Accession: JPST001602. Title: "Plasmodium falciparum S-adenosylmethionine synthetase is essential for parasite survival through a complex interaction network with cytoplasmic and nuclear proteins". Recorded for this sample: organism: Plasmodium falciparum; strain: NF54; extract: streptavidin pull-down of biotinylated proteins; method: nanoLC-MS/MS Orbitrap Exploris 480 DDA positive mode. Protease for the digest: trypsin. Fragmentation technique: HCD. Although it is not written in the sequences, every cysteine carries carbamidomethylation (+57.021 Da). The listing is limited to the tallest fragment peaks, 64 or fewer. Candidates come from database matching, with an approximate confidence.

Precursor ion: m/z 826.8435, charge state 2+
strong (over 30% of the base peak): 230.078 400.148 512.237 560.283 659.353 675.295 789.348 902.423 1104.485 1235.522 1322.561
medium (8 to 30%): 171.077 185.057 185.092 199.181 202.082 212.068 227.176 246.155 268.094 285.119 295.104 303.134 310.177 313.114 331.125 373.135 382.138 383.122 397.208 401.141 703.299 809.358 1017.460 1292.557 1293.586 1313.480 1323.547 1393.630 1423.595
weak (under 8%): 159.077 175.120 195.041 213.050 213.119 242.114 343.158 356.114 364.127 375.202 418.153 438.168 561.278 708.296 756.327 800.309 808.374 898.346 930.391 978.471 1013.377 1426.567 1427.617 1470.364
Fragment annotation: y2 +YK = 310.177 | y3 +S = 397.208 | y4 +D = 512.237 | y5 +Y = 675.295 | y6 +N = 789.348 | y7 +I = 902.423 | y8 +D = 1017.460 | y9 +S = 1104.485 | y10 +M = 1235.522 | y11 +S = 1322.561 | y12 +T = 1423.595 | b2 +DN = 230.078 | b3 +T = 331.125 | b4 +S = 418.153 | y12-H2O^2 = 703.299 | b2-H2O = 212.068 | b2-NH3 = 213.050 | b3-H2O = 313.114 | b4-H2O = 400.148 | a2 = 202.082 | a3 = 303.134
Sequences that fit: {"DNTSMSDINYDSYK": "very strong"}
Calculated mass: 1651.6672 Da | Error: +3.2 ppm | Backbone bonds with an ion: 11 of 13 | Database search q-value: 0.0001 | Order not shown by the fragments: D1-N2, Y13-K14